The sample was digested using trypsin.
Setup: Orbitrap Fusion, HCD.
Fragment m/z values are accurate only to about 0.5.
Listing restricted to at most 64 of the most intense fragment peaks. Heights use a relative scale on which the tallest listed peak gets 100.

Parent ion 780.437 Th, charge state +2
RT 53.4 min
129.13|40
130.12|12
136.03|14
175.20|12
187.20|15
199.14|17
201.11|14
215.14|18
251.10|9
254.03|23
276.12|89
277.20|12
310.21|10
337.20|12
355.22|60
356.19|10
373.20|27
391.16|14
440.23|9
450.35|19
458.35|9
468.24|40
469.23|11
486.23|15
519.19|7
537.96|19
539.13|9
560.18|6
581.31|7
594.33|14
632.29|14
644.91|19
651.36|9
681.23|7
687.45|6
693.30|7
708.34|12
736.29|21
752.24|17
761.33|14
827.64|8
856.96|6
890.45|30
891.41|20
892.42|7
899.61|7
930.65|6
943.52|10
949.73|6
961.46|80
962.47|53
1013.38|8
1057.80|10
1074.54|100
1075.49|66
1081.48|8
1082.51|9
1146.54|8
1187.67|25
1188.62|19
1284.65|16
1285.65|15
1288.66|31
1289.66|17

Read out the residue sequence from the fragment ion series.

The uncharged mass of the precursor at m/z 780.437 (2+) is 1558.859 Da.

y ions: C-terminus first, starting mass water plus a proton (19.018):
y1 175.20: +156.18 = R
y2 276.12: +100.92 = T
y3 391.16: +115.04 = D
y4 519.19: +128.03 = K/Q
y5 632.29: +113.10 = L/I
y6 761.33: +129.04 = E
y7 890.45: +129.12 = E
y8 961.46: +71.01 = A
y9 1074.54: +113.08 = L/I
y10 1187.67: +113.13 = L/I
y11 1288.66: +100.99 = T
Step from the final y ion to the whole peptide (MH+): 271.21 = a mass that would fit D + R

b ions: N-terminus first, starting mass one proton (1.007):
b? 373.20: +372.19 = perhaps W + W
b? 486.23: +113.03 = L/I
b? 1284.65: +798.42 = a gap that this step does not resolve
How far from the last b ion to MH+ minus water? 257.21 = a mass that would fit A + W, or E + K/Q, or R + T

That gives [271.21 Da]TLLAEEL(K/Q)DTR; these steps do not settle the rest. L = Leu or Ile.

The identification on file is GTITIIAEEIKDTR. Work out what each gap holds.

271.21 = GTI (calculated 271.153)
Total: 1558.857 Da calculated, 1558.859 Da from the precursor.

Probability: 99%
Assignments:
y9: 1074.54
y2: 276.12
y8: 961.46
y9 iso1: 1075.49
b4-H2O: 355.22
y8 iso1: 962.47
b5-H2O: 468.24
y11: 1288.66
y7: 890.45
b4: 373.20
y10: 1187.67
b3-H2O: 254.03
y7 iso1: 891.41
y9²⁺: 537.96
y11²⁺: 644.91
y10 iso1: 1188.62
y11 iso1: 1289.66
b12: 1284.65
b12 iso1: 1285.65
b5: 486.23
y6: 761.33
y3: 391.16
y10²⁺: 594.33
y5: 632.29
y1: 175.20
b5-H2O iso1: 469.23
b4-H2O iso1: 356.19
a5: 458.35
y4: 519.19
b6-H2O: 581.31